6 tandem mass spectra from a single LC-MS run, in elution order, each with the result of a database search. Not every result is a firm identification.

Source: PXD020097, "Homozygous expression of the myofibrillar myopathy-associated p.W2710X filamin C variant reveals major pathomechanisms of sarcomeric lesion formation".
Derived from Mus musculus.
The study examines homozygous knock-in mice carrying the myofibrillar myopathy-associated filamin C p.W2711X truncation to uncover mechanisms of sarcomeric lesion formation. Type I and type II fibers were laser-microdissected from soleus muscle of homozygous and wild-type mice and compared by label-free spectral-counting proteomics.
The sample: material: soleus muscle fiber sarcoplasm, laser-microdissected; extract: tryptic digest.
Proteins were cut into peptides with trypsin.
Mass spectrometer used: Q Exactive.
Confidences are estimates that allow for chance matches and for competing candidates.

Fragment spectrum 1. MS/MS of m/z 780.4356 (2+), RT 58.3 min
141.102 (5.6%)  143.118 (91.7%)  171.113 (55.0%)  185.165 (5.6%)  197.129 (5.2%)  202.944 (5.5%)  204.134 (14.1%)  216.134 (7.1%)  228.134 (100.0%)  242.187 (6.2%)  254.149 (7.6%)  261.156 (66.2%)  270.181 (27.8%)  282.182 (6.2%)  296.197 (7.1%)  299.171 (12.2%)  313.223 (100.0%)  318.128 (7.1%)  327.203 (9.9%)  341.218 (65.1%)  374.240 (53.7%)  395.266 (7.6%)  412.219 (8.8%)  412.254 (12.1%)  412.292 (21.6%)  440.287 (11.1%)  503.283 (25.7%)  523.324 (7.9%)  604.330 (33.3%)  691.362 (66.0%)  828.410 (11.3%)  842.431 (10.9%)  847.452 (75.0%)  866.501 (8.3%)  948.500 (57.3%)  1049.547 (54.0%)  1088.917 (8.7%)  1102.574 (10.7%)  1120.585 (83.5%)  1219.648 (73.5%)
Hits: none found
Neutral mass: 1558.857 Da

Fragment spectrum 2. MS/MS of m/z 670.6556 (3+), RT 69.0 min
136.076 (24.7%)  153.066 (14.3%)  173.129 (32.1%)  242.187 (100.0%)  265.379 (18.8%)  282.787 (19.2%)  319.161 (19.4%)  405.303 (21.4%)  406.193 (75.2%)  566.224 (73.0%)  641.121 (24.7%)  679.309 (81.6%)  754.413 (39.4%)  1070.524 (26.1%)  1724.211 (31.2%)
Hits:
  SLPSVETLGC[+57.0215]TSVIC[+57.0215]SD[+57.0215]K	35%
  SLPSVETLGC[+57.0215]TSVIC[+57.0215]SDK[+57.0215]	5%
Neutral mass: 2008.945 Da
Ions assigned for the first candidate: 319.161 [y2]; 406.193 [y3]; 566.224 [y4]; 679.309 [y5]; 173.129 [a2]

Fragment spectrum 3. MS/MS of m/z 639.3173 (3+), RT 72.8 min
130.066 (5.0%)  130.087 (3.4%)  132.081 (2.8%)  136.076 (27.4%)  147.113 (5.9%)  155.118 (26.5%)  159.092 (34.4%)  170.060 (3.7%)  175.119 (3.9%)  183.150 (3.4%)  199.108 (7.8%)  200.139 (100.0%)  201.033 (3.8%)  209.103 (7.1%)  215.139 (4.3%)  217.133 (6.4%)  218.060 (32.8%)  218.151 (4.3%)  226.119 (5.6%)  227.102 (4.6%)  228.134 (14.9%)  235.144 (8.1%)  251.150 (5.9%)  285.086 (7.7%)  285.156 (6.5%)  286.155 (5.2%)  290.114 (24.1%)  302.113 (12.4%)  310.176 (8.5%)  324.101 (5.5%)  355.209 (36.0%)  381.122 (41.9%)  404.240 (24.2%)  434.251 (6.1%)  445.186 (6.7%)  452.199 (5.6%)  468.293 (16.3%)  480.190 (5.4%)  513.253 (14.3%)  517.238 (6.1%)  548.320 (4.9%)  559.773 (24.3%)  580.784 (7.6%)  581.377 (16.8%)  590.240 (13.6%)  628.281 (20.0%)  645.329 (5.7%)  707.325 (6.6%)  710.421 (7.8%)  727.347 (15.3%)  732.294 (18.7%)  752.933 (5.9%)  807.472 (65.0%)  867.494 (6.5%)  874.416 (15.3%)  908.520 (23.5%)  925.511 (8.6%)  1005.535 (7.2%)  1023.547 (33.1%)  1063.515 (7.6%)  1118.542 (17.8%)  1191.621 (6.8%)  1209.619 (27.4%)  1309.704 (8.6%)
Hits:
  [+57.0215]-GIGC[+57.0215]YVWDTPEILHAK	70%
Neutral mass: 1914.930 Da
Ions assigned: 147.113 [y1]; 218.151 [y2]; 355.209 [y3]; 468.293 [y4]; 581.377 [y5]; 710.421 [y6]; 807.472 [y7]; 404.240 [y7++]; 908.520 [y8]; 1023.547 [y9]; 1209.619 [y10]; 228.134 [b2]; 285.156 [b3]; 445.186 [b4]; 707.325 [b6]; 130.087 [y1-NH3]; 1005.535 [y9-H2O]; 1191.621 [y10-H2O]; 590.240 [b5-H2O]; 200.139 [a2]; 199.108 [int(TP)]; 209.103 [int(HA)]; 218.060 [int(GC[+57.0215])]; 227.102 [int(PE)]; 251.150 [int(LH)]; 286.155 [int(VW)]; 302.113 [int(WD)]; 324.101 [int(C[+57.0215]Y)]; 381.122 [int(GC[+57.0215]Y)]; 480.190 [int(GC[+57.0215]YV)]; 136.076 [imm. Y]; 159.092 [imm. W]

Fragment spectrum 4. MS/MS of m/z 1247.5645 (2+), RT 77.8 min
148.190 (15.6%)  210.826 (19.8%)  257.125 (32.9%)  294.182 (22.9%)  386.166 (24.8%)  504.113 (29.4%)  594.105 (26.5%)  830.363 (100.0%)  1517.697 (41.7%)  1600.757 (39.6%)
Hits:
  [+57.0215]-AGAEGSSNVFSM[+15.9949]FDQTQIQEFK	40%
Neutral mass: 2493.114 Da
Ions assigned: 294.182 [y2]; 1517.697 [y12]; 257.125 [b3]; 386.166 [b4]; 830.363 [b9]; 1600.757 [y13-CH4SO]

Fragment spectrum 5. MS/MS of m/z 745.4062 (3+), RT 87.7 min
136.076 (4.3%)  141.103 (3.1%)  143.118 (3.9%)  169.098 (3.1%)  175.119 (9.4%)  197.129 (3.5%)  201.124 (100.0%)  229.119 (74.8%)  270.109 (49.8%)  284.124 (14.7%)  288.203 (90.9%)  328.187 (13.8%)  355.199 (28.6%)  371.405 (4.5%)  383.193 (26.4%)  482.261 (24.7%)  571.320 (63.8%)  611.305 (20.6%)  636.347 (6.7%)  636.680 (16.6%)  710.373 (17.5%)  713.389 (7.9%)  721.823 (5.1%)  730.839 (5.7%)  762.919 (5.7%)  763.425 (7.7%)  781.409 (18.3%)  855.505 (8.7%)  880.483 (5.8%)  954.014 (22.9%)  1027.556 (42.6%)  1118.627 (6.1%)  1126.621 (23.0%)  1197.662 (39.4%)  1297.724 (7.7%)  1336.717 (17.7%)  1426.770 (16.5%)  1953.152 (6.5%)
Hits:
  DIVPGDIVEVAVGDK[+57.0215]VPADIR	35%
  DIVPGDIVEVAVGDK[+57.0215]VPADLR	35%
Neutral mass: 2233.197 Da
Ions assigned for the first candidate: 175.119 [y1]; 288.203 [y2]; 571.320 [y5]; 855.505 [y7]; 1027.556 [y9]; 1126.621 [y10]; 1197.662 [y11]; 713.389 [y13++]; 762.919 [y14++]; 954.014 [y18++]; 636.347 [y18+++]; 229.119 [b2]; 328.187 [b3]; 482.261 [b5]; 710.373 [b7]; 201.124 [a2]; 141.103 [int(PA-CO)]; 169.098 [int(PA)]; 197.129 [int(VP)]; 270.109 [int(PGD)]; 284.124 [int(PAD)]; 383.193 [int(PGDI)]; 611.305 [int(PGDIVE)]; 763.425 [y14++ isotope]

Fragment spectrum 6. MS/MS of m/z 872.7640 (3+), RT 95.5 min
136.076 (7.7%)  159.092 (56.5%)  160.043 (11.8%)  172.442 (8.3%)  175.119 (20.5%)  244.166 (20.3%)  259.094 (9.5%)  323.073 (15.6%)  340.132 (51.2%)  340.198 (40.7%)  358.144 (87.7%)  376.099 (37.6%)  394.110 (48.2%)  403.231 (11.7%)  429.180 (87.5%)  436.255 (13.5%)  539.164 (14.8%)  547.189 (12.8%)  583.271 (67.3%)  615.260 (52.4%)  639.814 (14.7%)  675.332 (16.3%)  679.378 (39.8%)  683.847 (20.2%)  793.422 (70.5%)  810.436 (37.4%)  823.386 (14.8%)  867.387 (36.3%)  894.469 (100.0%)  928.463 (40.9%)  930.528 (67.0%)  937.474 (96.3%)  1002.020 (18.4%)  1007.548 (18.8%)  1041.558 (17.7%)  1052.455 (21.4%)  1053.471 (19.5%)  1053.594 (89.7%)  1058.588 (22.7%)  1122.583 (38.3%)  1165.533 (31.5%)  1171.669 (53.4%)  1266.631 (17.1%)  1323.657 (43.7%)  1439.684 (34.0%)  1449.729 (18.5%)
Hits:
  C[+39.9949]TLAWKPPLQDGGSDITNYIVER	70%
Neutral mass: 2615.270 Da
Ions assigned: 175.119 [y1]; 403.231 [y3]; 679.378 [y5]; 793.422 [y6]; 894.469 [y7]; 1007.548 [y8]; 1122.583 [y9]; 1266.631 [y11]; 1323.657 [y12]; 358.144 [b3]; 429.180 [b4]; 615.260 [b5]; 928.463 [y17-H2O++]; 340.132 [b3-H2O]; 823.386 [b7-NH3]; 436.255 [int(PPLQ)]; 136.076 [imm. Y]; 159.092 [imm. W]